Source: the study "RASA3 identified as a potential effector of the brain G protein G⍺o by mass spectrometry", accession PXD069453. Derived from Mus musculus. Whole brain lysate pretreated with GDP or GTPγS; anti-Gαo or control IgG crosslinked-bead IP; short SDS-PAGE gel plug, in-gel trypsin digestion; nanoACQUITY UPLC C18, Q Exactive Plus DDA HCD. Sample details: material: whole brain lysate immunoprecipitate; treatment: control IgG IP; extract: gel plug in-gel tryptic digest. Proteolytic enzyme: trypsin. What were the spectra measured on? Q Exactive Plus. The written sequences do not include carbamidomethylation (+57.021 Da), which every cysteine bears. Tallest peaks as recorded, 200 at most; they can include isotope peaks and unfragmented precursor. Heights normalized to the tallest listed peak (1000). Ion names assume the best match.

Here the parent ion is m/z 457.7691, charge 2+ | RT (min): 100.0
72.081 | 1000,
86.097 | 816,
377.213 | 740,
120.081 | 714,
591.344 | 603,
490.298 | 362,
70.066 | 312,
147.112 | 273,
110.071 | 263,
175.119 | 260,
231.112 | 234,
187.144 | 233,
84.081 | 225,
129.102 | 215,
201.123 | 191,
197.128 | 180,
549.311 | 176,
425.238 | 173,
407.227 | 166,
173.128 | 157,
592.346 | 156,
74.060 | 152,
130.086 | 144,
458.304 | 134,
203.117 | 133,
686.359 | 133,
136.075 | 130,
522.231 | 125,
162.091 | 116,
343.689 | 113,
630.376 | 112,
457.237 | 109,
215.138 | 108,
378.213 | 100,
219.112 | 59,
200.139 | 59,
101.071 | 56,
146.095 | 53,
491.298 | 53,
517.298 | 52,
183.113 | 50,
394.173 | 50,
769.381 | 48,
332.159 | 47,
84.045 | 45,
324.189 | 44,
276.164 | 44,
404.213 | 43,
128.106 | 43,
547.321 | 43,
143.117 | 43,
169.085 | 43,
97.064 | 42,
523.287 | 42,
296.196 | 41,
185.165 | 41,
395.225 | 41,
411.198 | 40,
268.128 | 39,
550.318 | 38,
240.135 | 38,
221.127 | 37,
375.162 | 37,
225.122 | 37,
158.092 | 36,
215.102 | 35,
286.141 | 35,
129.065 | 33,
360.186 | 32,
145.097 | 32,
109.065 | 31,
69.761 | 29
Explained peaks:
| m/z | ion |
|---|---|
| 175.119 | y1 +R |
| 276.164 | y2 +T |
| 377.213 | y3 +T |
| 490.298 | y4 +I |
| 591.344 | y5 +T |
| 225.122 | b2 +(pyro)-QL |
| 324.189 | b3 +V |
| 425.238 | b4 +T |
| 158.092 | y1-17 |
| 360.186 | y3-17 |
| 407.227 | b4-18 |
| 84.045 | a1 |
| 197.128 | a2 |
| 296.196 | a3 |
| 173.128 | int. VT-28 |
| 183.113 | int. VT-18 |
| 187.144 | int. TI-28 |
| 201.123 | int. VT |
| 215.138 | int. TI |
| 72.081 | imm. V |
| 74.060 | imm. T |
| 86.097 | imm. L/I |
| 101.071 | imm. Q |
| 378.213 | y3 iso1 |
| 491.298 | y4 iso1 |
| 592.346 | y5 iso1 |
Match: (pyro)-QLVTITTR
Est. probability: 99%
Modifications: cyclisation to pyroglutamate on the N-terminus
Calculated mass: 913.5233 Da
Cleavages seen: 6 of 7
Protein: ARF GTPase-activating protein GIT1 (Git1, Q68FF6)
Position in protein: 759-766
Organism: Mus musculus
Observed mass: 913.524 Da
Order not shown by the fragments: Q1-L2